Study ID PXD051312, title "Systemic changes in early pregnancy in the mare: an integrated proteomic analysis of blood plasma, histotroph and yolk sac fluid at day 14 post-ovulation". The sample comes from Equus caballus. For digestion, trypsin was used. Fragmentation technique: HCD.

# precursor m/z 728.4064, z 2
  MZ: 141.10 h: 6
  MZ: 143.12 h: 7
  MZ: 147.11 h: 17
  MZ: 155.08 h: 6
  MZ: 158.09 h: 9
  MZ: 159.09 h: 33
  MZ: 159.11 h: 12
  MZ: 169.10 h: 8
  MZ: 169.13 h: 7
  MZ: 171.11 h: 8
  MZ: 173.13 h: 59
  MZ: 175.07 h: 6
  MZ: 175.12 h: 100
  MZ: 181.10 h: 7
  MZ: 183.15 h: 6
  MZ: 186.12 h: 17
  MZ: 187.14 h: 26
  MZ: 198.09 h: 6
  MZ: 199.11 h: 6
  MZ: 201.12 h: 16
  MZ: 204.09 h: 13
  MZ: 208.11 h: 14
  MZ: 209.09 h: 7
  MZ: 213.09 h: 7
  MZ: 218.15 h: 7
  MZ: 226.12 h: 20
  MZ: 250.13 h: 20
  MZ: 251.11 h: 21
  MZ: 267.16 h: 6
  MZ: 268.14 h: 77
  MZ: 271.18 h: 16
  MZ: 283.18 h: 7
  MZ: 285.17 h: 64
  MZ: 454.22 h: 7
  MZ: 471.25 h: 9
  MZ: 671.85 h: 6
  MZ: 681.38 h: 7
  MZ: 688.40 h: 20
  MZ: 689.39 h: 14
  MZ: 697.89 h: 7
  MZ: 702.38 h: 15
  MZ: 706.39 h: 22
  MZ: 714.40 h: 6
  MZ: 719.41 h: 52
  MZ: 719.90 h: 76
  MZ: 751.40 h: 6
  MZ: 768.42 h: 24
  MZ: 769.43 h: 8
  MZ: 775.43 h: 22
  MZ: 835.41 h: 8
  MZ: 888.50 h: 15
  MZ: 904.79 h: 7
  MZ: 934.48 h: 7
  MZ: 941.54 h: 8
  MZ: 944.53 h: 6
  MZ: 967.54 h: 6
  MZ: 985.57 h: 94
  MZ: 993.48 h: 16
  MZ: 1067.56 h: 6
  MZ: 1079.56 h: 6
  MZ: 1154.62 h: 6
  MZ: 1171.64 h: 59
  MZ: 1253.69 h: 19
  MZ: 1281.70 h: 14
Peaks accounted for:
mz,ion
175.12,y1
985.57,y9
268.14,b2-NH3
719.90,prec-NH3++
285.17,b2
173.13,int LS-CO
1171.64,y10
719.41,prec-H2O++
159.09,immonium W
768.42,b6
775.43,y7
688.40,y6
271.18,y2-NH3
201.12,int LS
1281.70,b11
158.09,y1-NH3
471.25,b3
171.11,int PT-CO
454.22,b3-NH3
681.38,b5
181.10,int PT-H2O
267.16,b2-H2O
1154.62,y10-NH3
751.40,b6-NH3
1067.56,b9
199.11,int PT
Rank 1: QRWPLSPTTTLR - confident, 99%
Modifications: none | Elemental formula: C65H106N20O18 | Theoretical neutral mass: 1454.7994 Da | Matched intensity: 66% | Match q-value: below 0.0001 | Protein: Peptidyl arginine deiminase 2 (PADI2, F6ZCA4) | Taxon: Equus caballus | Neutral mass: 1454.798 Da | Order not fixed by the main ion series: Q1-R2, P4-L5, P7-T9, T10-L11